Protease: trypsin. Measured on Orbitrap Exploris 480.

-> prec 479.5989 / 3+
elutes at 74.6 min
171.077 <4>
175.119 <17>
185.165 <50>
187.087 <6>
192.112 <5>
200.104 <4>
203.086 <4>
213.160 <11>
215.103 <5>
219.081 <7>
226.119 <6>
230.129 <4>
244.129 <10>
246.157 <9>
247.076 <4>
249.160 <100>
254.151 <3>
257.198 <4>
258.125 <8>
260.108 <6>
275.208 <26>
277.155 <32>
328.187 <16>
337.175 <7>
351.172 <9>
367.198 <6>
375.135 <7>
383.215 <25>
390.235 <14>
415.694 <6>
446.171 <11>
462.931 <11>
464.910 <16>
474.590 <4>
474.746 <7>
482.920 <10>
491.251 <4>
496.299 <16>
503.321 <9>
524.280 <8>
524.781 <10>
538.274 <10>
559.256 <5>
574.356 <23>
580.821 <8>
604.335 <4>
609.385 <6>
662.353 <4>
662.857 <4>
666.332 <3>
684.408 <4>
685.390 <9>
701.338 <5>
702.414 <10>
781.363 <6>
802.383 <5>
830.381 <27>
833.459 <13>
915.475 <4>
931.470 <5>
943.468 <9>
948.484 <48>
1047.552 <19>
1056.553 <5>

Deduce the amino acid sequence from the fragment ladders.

Precursor m/z 479.5989 at 3+ works out to 1435.775 Da neutral mass.

In the y series, reading runs from the C-terminus and begins at water plus a proton (19.018):
y2 275.208: +256.190 = a mass that would fit K + K
y4 503.321: +228.113 = possibly D + L/I, or E + V, or M + P
y5 574.356: +71.035 = A
y6 702.414: +128.058 = Q
y7 833.459: +131.045 = M
y8 948.484: +115.025 = D
Step from the final y ion to the whole peptide (MH+): 488.30 = a gap, left open

The b series goes from the N-terminus, and its starting value is a proton (1.007):
b2 277.155: +276.148 = possibly L/I + Y
b3 390.235: +113.080 = L/I
b5 604.335: +214.100 = possibly D + V
b ion 1047.552: +443.217 = a gap, left open
Beyond the last b ion, up to the whole peptide (MH+, less water): 371.22 = a gap, left open

b 390.235 plus y 948.484 differs from the neutral mass plus two protons by 99.07 = V
b 1047.552 plus y 503.321 differs from the neutral mass plus two protons by 113.08 = L/I
b 1047.552 plus y 275.208 differs from the neutral mass plus two protons by 115.03 = D

Reading, N- to C-terminus: <gap 276.148>LVDMQALD<gap 256.190> (unresolved stretches are given as masses). L is written for L/I.

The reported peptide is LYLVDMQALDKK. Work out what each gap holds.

The gap of 276.148 is LY, calculated 276.147.
The gap of 256.190 is KK, calculated 256.190.
Calculated mass 1435.774 Da; observed 1435.775 Da.

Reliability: very high, 99%
Peak labels:
- int LV-CO, 185.165
- int QA, 200.104
- int LV, 213.160
- int VD, 215.103
- int DM-CO, 219.081
- int DK, 244.129
- int DM, 247.076
- a2, 249.160
- y2-H2O, 257.198
- int MQ, 260.108
- y2, 275.208
- b2, 277.155
- int LVD, 328.187
- int DMQ, 375.135
- b3, 390.235
- int DMQA, 446.171
- y8++, 474.746
- int YLVD, 491.251
- y4, 503.321
- y9++, 524.280
- y9++ iso1, 524.781
- y5, 574.356
- y10++, 580.821
- b5, 604.335
- y11++, 662.353
- y11++ iso1, 662.857
- y6-H2O, 684.408
- y6-NH3, 685.390
- y6, 702.414
- y7, 833.459
- y8, 948.484
- b9, 1047.552